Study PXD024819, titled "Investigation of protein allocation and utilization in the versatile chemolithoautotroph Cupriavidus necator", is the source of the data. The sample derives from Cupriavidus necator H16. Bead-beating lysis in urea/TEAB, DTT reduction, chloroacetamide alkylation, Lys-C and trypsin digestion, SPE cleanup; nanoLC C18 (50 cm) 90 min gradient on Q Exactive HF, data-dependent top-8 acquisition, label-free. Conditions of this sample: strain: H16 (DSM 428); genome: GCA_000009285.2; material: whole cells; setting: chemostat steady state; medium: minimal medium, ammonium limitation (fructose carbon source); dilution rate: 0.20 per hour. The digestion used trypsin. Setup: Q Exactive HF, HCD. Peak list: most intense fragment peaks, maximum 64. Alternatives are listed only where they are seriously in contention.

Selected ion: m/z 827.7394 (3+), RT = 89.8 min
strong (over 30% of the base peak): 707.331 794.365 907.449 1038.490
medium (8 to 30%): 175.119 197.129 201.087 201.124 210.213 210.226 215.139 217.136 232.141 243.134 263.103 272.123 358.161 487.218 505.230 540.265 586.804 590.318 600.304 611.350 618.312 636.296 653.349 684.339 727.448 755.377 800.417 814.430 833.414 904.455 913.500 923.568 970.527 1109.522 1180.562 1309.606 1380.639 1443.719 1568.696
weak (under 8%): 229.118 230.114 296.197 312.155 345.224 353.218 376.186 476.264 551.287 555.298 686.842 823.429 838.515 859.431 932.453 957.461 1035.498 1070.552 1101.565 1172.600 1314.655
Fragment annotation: 175.119 [y1 +R], 232.141 [y2 +G], 345.224 [y3 +L], 476.264 [y4 +M], 636.296 [y5 +C(+57.02)], 707.331 [y6 +A], 794.365 [y7 +S], 907.449 [y8 +L], 1038.490 [y9 +M], 1109.522 [y10 +A], 1180.562 [y11 +A], 1309.606 [y12 +E], 1380.639 [y13 +A], 1568.696 [y15 +GM], 932.453 [y18^2 +PVV], 243.134 [b2 +EL], 505.230 [b4 +FD], 618.312 [b5 +L], 814.430 [b7 +PV], 913.500 [b8 +V], 970.527 [b9 +G], 1101.565 [b10 +M], 1172.600 [b11 +A], 1443.719 [b14 +EAA], 487.218 [b4-18], 600.304 [b5-18], 215.139 [a2], 590.318 [a5], 197.129 [PV internal], 201.087 [AE internal], 201.124 [LS internal], 229.118 [DL internal], 263.103 [FD internal], 272.123 [AEA internal], 296.197 [PVV internal], 353.218 [PVVG internal], 376.186 [LFD internal], 555.298 [PVVGMA internal]
Assignment: ELFDLPVVGMAEAAMLSAC(+57.02)MLGR
ID confidence: 0.99
Modifications: carbamidomethylation on C19; Precursor error: +1.1 ppm; Intensity explained: 74%; Organism: Cupriavidus necator; Precursor neutral mass: 2480.196 Da; Order not shown by the fragments: E1-L2, F3-D4, P6-V7